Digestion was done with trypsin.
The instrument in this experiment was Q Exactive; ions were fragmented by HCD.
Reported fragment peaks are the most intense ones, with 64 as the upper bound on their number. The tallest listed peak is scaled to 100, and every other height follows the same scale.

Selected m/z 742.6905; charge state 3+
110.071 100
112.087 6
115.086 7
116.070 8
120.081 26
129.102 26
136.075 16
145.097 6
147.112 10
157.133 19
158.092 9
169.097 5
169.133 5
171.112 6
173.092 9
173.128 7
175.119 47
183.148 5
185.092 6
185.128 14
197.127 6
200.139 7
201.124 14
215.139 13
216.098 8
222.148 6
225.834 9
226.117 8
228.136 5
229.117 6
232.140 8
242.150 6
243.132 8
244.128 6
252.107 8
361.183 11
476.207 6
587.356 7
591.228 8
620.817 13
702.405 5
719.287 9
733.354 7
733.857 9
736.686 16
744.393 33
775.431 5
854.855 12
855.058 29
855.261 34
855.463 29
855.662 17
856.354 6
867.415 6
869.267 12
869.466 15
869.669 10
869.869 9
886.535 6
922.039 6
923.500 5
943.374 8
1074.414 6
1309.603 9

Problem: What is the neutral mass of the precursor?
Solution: 2225.050 Da. Working: subtract the proton mass 1.00728 from the m/z, then multiply by 3.

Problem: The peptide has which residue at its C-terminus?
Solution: R, that is, arginine.

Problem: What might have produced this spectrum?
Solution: ELIHNLFVSVMSHQDDEGR, probability 99%

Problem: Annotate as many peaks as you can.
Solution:
- imm. H, 110.071
- y1, 175.119
- imm. F, 120.081
- prec-H2O+++, 736.686
- a2, 215.139
- y3, 361.183
- y6, 719.287
- y1-NH3, 158.092
- y8, 943.374
- b2, 243.132
- y2, 232.140
- y5, 591.228
- y9, 1074.414
- imm. R-NH3, 112.087
- y15++, 867.415
- y4, 476.207
- y7, 856.354
- b6-H2O, 702.405

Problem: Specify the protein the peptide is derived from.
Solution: Protein polybromo-1 (PBRM1, Q86U86), residues 780 to 798.

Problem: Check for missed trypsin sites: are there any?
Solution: It has none.

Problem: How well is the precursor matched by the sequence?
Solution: Error -1.7 ppm vs. calculated m/z 742.6918.